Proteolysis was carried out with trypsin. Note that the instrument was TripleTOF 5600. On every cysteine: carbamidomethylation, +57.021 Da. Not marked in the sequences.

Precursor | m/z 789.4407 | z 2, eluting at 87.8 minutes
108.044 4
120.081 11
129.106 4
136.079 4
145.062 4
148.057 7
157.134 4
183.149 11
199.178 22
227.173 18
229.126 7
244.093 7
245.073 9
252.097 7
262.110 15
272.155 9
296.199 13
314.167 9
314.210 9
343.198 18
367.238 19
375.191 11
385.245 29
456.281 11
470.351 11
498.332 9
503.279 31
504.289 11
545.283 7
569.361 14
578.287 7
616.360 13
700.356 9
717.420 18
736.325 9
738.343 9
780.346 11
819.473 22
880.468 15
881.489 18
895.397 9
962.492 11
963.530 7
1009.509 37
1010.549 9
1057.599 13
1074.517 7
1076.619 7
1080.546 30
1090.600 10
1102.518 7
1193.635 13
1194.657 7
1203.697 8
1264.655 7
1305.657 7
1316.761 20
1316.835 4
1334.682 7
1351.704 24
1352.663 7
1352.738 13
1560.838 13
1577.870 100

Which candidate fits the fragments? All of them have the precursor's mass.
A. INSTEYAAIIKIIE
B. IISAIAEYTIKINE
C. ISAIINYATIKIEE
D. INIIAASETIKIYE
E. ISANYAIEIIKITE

B, sequence IISAIAEYTIKINE.

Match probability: 0.99
Assigned peaks: y3 (375.191) | y4 (503.279) | y5 (616.360) | y6 (717.420) | y7 (880.468) | y8 (1009.509) | y9 (1080.546) | y10 (1193.635) | y11 (1264.655) | y12 (1351.704) | b2 (227.173) | b3 (314.210) | b4 (385.245) | b5 (498.332) | b6 (569.361) | b11 (1203.697) | b12 (1316.761) | y2-H2O (244.093) | y2-NH3 (245.073) | y12-NH3 (1334.682) | b3-H2O (296.199) | b4-H2O (367.238) | b10-H2O (1057.599) | a2 (199.178) | prec (1577.870) | int IAE (314.167) | int SAIA (343.198)